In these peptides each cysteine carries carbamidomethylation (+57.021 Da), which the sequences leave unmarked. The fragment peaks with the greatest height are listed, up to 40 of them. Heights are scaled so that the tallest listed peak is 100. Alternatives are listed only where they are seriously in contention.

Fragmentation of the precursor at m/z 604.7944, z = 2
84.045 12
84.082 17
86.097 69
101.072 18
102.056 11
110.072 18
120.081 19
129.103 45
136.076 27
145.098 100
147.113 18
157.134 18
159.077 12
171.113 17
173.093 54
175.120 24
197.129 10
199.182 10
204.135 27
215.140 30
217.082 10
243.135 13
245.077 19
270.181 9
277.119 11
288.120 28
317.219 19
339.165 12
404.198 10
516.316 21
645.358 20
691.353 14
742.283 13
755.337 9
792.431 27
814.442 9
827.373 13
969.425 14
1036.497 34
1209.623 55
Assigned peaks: no ion series assigned
Possible sequences: unassigned

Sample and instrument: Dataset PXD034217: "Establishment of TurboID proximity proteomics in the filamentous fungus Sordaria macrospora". Sampled organism(s): Sordaria macrospora. Sample conditions: material: mycelium; medium: Sordaria Westergaard's medium with 50 nM biotin and 40 mg/L arginine; time: 4 days growth; treatment: biotin boost 10 µM, 30 min; extract: biotin affinity purification (Strep-Tactin). Proteolytic enzyme: trypsin. Instrument used: Q Exactive HF. Multiply charged fragments may be listed at their singly charged m/z, since the data were charge-deconvoluted.